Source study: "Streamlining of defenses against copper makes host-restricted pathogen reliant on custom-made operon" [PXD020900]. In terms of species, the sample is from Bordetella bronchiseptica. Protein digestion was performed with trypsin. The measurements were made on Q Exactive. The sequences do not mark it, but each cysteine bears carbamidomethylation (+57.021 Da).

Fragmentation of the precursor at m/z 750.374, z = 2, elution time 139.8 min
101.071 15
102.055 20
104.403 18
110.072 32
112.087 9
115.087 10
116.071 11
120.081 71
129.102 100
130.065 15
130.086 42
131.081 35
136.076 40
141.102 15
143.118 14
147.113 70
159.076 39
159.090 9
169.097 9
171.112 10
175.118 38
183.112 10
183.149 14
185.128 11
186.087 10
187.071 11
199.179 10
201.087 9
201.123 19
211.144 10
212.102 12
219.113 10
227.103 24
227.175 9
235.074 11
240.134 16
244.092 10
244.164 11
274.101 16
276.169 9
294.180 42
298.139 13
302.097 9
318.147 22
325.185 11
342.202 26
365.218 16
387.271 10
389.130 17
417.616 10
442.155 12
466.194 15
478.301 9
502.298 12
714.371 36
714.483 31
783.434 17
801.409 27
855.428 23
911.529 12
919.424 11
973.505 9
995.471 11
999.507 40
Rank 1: SADDAEKFSALAFK (secure)
Modified residues: none; Monoisotopic mass: 1498.7304 Da; Intensity explained: 41%; Cleavages seen: 9 of 13; From protein: Elongation factor G 1 (fusA1, Q7WRC7); Neutral mass: 1498.733 Da
Marked peaks:
101.071 15 unassigned
102.055 20 Imm-E
104.403 18 unassigned
110.072 32 unassigned
112.087 9 unassigned
115.087 10 unassigned
116.071 11 unassigned
120.081 71 Imm-F
129.102 100 y1-18
130.065 15 unassigned
130.086 42 y1-17
131.081 35 a2
136.076 40 unassigned
141.102 15 unassigned
143.118 14 unassigned
147.113 70 y1
159.076 39 b2
159.090 9 unassigned
169.097 9 unassigned
171.112 10 unassigned
175.118 38 unassigned
183.112 10 unassigned
183.149 14 unassigned
185.128 11 unassigned
186.087 10 unassigned
187.071 11 unassigned
199.179 10 unassigned
201.087 9 unassigned
201.123 19 unassigned
211.144 10 unassigned
212.102 12 unassigned
219.113 10 unassigned
227.103 24 unassigned
227.175 9 unassigned
235.074 11 unassigned
240.134 16 unassigned
244.092 10 unassigned
244.164 11 unassigned
274.101 16 b3
276.169 9 y2-18
294.180 42 y2
298.139 13 unassigned
302.097 9 int(ADD)
318.147 22 unassigned
325.185 11 unassigned
342.202 26 unassigned
365.218 16 y3
387.271 10 unassigned
389.130 17 b4
417.616 10 unassigned
442.155 12 b5-18
466.194 15 unassigned
478.301 9 y4
502.298 12 unassigned
714.371 36 unassigned
714.483 31 unassigned
783.434 17 y7
801.409 27 unassigned
855.428 23 unassigned
911.529 12 y8
919.424 11 unassigned
973.505 9 unassigned
995.471 11 unassigned
999.507 40 unassigned